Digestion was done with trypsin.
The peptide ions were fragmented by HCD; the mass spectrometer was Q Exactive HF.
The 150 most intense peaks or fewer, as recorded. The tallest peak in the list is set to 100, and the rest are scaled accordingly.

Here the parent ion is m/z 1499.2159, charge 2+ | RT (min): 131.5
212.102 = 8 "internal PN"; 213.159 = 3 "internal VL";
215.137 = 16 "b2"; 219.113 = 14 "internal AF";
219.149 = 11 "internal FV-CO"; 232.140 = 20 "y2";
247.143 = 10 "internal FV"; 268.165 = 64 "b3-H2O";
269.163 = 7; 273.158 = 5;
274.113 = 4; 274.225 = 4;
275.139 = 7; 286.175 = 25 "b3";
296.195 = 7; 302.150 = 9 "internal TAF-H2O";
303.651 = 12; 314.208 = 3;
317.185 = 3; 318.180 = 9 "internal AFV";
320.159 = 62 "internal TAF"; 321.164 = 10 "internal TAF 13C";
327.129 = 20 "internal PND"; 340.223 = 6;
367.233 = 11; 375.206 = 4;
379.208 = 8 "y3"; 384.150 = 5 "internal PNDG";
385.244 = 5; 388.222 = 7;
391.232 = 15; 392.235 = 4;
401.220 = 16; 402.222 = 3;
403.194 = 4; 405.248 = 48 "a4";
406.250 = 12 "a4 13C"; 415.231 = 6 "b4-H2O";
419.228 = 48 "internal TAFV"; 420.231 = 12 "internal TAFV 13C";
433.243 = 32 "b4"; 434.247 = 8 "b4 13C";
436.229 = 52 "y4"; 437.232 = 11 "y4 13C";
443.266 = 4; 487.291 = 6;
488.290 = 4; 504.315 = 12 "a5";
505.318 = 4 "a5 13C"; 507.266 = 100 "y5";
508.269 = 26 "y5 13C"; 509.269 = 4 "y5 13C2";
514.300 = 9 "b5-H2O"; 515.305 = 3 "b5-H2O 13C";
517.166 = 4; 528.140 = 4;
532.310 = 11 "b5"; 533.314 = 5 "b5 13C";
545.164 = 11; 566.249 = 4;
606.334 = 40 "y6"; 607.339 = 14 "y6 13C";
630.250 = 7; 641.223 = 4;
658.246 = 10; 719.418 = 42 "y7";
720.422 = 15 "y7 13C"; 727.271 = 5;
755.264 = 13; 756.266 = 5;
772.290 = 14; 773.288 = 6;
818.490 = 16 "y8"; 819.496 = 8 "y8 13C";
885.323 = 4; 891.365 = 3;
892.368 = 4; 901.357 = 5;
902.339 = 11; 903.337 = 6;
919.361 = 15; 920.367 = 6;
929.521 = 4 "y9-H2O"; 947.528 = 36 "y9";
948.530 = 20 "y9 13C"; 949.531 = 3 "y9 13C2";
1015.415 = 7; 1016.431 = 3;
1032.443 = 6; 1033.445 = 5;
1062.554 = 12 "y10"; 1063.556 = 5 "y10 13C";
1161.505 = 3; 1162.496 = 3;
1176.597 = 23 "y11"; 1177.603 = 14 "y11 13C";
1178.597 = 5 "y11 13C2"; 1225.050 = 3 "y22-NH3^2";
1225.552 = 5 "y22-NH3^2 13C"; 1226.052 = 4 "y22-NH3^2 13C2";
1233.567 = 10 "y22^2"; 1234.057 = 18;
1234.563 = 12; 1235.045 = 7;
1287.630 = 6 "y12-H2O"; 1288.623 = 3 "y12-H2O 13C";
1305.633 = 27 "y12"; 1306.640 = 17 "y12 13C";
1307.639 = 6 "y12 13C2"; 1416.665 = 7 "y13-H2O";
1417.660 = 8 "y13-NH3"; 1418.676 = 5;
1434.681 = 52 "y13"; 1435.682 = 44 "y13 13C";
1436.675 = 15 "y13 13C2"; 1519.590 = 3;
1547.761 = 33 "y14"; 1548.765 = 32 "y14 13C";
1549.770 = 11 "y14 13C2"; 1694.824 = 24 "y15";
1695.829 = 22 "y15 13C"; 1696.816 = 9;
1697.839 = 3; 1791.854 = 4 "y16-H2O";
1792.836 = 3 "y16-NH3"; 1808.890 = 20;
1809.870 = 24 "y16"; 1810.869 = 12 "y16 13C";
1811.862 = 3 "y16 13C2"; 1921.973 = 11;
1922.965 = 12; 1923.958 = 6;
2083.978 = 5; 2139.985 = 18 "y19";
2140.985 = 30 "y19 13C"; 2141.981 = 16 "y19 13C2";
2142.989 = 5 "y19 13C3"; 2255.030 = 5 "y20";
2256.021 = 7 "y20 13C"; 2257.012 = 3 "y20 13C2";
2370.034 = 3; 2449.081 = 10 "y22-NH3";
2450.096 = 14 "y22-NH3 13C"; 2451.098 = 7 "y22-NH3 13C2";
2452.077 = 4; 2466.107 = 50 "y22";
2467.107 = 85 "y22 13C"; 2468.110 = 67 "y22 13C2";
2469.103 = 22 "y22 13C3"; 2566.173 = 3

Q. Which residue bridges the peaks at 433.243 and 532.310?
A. They sit 99.067 apart, and that matches valine (V) (residue mass 99.068).

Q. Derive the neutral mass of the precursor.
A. Result 2996.417 Da; calc: (m/z − 1.00728) × 2.

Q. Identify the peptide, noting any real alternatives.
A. ITAFVPNDGC[Carbamidomethyl]LN[Deamidated]FIEENDEVLVAGFGR, 95%

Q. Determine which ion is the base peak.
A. Peak m/z 507.266 -> y5: the last 5 residues (AGFGR), charge 1+.

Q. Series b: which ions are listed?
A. b2, b3, b4 and b5.